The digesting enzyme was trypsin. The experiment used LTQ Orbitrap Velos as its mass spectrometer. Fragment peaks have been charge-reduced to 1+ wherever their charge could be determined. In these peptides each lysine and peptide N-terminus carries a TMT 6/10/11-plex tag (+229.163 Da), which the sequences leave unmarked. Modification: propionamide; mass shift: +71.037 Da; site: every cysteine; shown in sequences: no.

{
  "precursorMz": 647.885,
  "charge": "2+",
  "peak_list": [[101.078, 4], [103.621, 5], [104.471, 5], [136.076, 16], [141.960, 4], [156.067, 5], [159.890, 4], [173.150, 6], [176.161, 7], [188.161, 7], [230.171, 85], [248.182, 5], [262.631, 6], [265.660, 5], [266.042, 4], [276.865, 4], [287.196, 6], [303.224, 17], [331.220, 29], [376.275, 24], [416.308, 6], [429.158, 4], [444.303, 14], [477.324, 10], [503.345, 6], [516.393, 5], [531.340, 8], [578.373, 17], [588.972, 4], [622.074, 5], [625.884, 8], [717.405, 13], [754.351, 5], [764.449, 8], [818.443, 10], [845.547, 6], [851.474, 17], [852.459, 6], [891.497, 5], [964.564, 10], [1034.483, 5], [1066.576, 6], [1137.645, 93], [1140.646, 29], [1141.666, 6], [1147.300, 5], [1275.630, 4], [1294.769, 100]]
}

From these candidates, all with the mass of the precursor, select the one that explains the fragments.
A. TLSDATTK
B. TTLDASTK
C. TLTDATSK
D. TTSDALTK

Answer: A
b and y ions that find a matching peak: 11 for A, 5 for B, 5 for C and 5 for D.

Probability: 99%
Fragment matches: prec+ = 1294.769; tag ion = 230.171; b1+ = 331.220; y1+ = 376.275; y3+ = 578.373; y6+ = 851.474; a1+ = 303.224; b2+ = 444.303; b5+ = 717.405; y7+ = 964.564; b6+ = 818.443; y2+ = 477.324; b3+ = 531.340; y5+ = 764.449; a3+ = 503.345; a2+ = 416.308